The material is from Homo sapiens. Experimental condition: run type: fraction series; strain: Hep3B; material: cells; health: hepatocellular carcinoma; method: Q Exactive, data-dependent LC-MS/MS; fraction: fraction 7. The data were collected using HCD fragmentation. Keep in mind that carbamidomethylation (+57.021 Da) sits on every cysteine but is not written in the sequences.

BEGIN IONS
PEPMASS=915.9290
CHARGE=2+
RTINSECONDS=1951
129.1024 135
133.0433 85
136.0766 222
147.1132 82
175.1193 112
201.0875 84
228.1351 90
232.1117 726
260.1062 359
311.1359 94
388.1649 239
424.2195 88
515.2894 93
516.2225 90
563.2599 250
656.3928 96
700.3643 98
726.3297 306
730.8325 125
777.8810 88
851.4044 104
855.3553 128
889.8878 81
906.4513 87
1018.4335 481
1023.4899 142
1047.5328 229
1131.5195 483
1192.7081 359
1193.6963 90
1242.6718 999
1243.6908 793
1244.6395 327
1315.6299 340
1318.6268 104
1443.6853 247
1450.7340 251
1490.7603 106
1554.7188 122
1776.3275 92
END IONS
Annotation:
y1-H2O: 129.1024
a1: 133.0433
Y immonium: 136.0766
y1: 147.1132
internal VQ: 228.1351
a2: 232.1117
b2: 260.1062
b3: 388.1649
b5: 516.2225
y4: 563.2599
y5: 726.3297
y13-NH3^2: 777.8810
y6: 855.3553
y7: 1018.4335
y8: 1131.5195
y10: 1315.6299
y12: 1443.6853
y13-NH3: 1554.7188
Peptide matches:
- CVQGAALLYEYCQQK, probability 99%
Molecular formula: C79H123N21O25S2; Mass error: -0.3 ppm; Intensity explained: 50%; Backbone bonds with an ion: 9 of 14; Taxon: Homo sapiens